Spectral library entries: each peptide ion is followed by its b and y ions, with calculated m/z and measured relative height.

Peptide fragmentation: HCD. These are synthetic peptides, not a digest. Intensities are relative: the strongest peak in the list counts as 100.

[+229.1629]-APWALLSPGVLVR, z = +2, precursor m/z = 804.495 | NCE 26
175.119 12 y1
301.207 100 b1
398.260 3 b2
584.339 4 b3
640.414 10 y6
654.395 20 y12++
655.377 9 b4
727.446 14 y7
768.461 10 b5
840.530 12 y8
881.545 10 b6
953.614 8 y9
968.577 10 b7
1024.651 6 y10
1221.719 2 b10
1307.783 49 y12
1334.803 1 b11
1433.872 4 b12

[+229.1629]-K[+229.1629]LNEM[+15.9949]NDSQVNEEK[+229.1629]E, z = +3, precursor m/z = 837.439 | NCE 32
294.218 7 b1++
350.760 4 b2++
407.781 18 b3++
472.302 39 b4++
505.318 43 y2
545.820 11 b5++
587.428 7 b1
602.842 14 b6++
634.361 43 y3
660.355 71 b7++
700.512 7 b2
703.871 29 b8++
763.404 32 y4
767.900 64 b9++
814.555 7 b3
817.435 32 b10++
874.456 11 b11++
877.446 100 y5
938.977 4 b12++
943.598 11 b4
976.515 50 y6
1003.499 7 b13++
1104.573 14 y7
1191.605 39 y8
1306.632 7 y9
1420.675 7 y10

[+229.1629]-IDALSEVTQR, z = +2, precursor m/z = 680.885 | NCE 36
175.119 61 y1
303.178 8 y2
343.254 37 b1
404.225 8 y3
458.281 93 b2
503.294 42 y4
529.318 39 b3
632.336 5 y5
642.402 39 b4
719.368 22 y6
729.434 28 b5
832.452 16 y7
858.477 90 b6
903.489 100 y8
957.545 40 b7
1018.516 65 y9
1058.593 14 b8
1186.652 14 b9